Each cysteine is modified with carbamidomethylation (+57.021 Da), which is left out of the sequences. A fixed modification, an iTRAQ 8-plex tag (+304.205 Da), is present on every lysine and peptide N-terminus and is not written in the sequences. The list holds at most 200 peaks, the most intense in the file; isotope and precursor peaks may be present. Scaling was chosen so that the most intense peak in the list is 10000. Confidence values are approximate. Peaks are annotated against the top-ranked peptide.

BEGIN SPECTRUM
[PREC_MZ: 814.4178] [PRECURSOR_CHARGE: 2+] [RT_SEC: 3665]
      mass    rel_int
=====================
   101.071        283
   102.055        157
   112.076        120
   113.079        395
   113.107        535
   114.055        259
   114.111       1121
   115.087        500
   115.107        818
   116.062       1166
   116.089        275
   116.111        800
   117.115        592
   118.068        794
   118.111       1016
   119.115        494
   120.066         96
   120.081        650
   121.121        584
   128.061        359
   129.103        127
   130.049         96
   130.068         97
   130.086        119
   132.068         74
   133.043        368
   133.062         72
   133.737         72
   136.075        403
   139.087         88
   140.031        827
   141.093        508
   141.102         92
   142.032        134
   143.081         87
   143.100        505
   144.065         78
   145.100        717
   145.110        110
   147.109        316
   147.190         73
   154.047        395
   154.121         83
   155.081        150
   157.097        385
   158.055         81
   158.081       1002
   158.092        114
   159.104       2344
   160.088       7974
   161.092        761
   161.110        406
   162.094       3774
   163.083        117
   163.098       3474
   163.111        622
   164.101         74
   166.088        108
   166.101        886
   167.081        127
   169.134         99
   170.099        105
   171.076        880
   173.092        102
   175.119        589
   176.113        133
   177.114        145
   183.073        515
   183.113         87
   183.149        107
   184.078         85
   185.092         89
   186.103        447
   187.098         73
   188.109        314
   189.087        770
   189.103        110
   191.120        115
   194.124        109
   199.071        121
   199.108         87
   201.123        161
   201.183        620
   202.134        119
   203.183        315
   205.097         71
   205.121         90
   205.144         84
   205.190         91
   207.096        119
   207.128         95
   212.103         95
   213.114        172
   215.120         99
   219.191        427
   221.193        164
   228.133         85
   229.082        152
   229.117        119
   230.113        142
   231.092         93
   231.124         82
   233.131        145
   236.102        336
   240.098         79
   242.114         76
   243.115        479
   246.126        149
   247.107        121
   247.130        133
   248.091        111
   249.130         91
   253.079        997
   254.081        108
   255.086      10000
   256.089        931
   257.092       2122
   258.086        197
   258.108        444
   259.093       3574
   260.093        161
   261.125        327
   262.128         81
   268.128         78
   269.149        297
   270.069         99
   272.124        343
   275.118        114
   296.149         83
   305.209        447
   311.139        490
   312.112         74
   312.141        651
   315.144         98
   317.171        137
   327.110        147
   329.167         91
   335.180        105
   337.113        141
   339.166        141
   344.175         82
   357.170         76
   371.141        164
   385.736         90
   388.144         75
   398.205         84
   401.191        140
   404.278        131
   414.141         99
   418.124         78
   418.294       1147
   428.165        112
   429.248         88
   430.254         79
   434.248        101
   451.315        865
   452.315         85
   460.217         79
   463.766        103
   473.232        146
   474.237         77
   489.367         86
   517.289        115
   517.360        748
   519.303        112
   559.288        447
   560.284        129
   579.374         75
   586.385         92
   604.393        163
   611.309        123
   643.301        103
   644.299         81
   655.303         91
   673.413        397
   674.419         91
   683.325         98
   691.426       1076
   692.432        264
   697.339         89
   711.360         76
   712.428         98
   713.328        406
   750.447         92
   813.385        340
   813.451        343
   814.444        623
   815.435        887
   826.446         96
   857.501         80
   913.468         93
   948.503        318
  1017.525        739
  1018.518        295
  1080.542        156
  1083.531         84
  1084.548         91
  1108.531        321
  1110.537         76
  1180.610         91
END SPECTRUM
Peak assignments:
207.096: y2 +ST
418.294: b1 +L
517.360: b2 +V
604.393: b3 +S
691.426: b4 +S
948.503: b6 +PC
1108.531: b7 +C
102.055: y1-H2O
189.087: y2-H2O
586.385: b3-H2O
673.413: b4-H2O
489.367: a2
1080.542: a7
133.043: imm. C(cam)
305.209: cleaved tag
113.107: tag reporter
114.111: tag reporter
115.107: tag reporter
116.111: tag reporter
117.115: tag reporter
118.111: tag reporter
119.115: tag reporter
121.121: tag reporter
674.419: b4-H2O iso1
692.432: b4 iso1
Interpretation: LVSSPCCIVTST, favoured, 80%
Measured neutral mass: 1626.821 Da

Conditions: The origin of the sample is Homo sapiens. Sample conditions: material: uterosacral ligament connective tissue. Enzyme used for proteolysis: trypsin. Tandem mass spectra were obtained on Q Exactive.